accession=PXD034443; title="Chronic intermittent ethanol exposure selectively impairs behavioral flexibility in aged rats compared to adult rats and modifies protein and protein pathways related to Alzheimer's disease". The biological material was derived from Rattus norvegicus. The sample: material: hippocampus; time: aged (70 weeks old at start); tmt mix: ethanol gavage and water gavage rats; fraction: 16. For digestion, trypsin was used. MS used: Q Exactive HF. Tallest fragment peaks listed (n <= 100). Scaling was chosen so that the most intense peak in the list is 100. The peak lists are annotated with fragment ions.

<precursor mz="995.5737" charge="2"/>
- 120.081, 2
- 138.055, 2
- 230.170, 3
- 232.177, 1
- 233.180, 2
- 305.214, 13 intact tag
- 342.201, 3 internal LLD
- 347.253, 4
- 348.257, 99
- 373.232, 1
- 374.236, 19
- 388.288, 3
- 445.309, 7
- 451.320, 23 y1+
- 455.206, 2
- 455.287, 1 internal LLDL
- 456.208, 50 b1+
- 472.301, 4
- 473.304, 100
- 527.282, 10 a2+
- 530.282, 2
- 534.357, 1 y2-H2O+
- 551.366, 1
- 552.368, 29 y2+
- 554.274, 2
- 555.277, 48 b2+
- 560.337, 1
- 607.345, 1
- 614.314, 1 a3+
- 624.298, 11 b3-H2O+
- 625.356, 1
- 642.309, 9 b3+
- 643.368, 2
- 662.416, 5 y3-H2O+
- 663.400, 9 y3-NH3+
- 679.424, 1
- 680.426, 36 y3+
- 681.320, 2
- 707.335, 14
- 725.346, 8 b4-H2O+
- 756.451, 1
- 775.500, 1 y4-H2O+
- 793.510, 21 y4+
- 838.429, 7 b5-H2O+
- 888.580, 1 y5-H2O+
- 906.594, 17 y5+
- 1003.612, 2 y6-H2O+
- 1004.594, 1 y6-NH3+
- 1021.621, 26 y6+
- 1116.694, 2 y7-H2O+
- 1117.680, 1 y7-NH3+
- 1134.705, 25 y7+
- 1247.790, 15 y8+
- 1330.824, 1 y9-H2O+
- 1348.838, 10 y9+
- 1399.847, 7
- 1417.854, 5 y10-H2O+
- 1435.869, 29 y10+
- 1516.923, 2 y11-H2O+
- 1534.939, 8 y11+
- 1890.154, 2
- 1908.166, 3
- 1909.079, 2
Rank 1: [TMTpro]-C[Trioxidation]VSTLLDLIQTK[TMTpro]
P(correct): 0.90
Mods: a TMTpro tag on the N-terminus, trioxidation on C1 and a TMTpro tag on K12; Intensity explained: 60%; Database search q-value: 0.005; Measured neutral mass: 1989.133 Da; Residues the ladder does not order: none